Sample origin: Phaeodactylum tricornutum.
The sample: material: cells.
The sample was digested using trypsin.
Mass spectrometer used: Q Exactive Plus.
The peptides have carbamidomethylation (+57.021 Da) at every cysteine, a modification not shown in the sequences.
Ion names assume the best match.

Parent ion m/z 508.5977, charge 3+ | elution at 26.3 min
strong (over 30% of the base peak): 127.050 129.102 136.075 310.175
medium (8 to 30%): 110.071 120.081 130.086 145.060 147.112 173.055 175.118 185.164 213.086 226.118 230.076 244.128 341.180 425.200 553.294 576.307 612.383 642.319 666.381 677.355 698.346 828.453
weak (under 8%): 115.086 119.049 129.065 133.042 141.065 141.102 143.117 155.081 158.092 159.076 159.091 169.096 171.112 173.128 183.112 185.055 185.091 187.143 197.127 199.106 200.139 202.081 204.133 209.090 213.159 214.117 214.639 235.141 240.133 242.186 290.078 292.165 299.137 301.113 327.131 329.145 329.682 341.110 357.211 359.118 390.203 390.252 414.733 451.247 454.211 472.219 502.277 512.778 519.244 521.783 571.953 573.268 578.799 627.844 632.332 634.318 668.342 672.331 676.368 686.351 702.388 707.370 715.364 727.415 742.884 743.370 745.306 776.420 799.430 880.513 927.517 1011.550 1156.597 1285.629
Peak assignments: [(147.112, "y(1)"), (310.175, "y(2)"), (425.200, "y(3)"), (553.294, "y(4)"), (666.381, "y(5)"), (880.513, "y(7)"), (1011.550, "y(8)"), (627.844, "y(10) 2+"), (676.368, "y(11) 2+"), (451.247, "y(11) 3+"), (173.055, "b(2)"), (745.306, "b(7)"), (129.102, "y(1)-H2O"), (130.086, "y(1)-NH3"), (292.165, "y(2)-H2O"), (145.060, "a(2)"), (341.180, "PDK internal"), (357.211, "IKD internal"), (472.219, "PDKM internal"), (573.268, "PDKMT internal"), (686.351, "PDKMTI internal"), (136.075, "Imm-Y")]
Possible peptides:
1. GDPDKMTIIKDYK (firm, 99%)
PTMs: none
Formula: C67H110N16O22S
Theoretical neutral mass: 1522.7701 Da
Error: +0.7 ppm
Share of listed intensity explained: 40%
Bond coverage: 10 of 12
Protein: 14-3-3 domain-containing protein (PTTT1_LOCUS22223, A0A8J9X2B9)
Location: 69-81
Precursor neutral mass: 1522.771 Da
Order not shown by the fragments: G1-D2, D4-K5